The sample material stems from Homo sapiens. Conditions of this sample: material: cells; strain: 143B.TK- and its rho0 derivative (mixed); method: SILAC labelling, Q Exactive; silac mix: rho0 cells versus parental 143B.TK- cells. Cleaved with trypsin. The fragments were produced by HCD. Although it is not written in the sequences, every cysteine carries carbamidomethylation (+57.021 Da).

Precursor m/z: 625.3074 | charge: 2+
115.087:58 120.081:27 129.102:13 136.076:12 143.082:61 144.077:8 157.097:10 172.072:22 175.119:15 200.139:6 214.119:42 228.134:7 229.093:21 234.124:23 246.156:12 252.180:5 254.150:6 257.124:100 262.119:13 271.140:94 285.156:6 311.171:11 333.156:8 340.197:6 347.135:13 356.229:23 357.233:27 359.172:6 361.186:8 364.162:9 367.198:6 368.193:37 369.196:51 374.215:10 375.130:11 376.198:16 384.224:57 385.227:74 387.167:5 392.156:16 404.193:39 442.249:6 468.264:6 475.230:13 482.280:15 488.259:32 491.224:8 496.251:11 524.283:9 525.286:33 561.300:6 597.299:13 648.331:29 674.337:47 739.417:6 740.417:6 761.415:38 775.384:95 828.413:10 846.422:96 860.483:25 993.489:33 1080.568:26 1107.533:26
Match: [+43.0058]-VNFATWNQAR (prob. 0.99)
PTMs: carbamylation on the N-terminus; Theoretical neutral mass: 1248.6000 Da; Mass error: +0.2 ppm; Share of listed intensity explained: 47%; From protein: General transcription factor IIF subunit 1 (GTF2F1, P35269); Residues: 37-46; Protein's organism: Homo sapiens; Stretches of unproven order: none
Assignments:
y1 +R: 175.119
y2 +A: 246.156
y3 +Q: 374.215
y4 +N: 488.259
y5 +W: 674.337
y6 +T: 775.384
y7 +A: 846.422
y8 +F: 993.489
y9 +N: 1107.533
b1 +[+43.0058]-V: 143.082
b2 +N: 257.124
b3 +F: 404.193
b4 +A: 475.230
y7-H2O: 828.413
b3-NH3: 387.167
a1: 115.087
a3: 376.198
internal NF-CO: 234.124
internal NF: 262.119
internal NFA: 333.156
internal ATW: 359.172
imm F: 120.081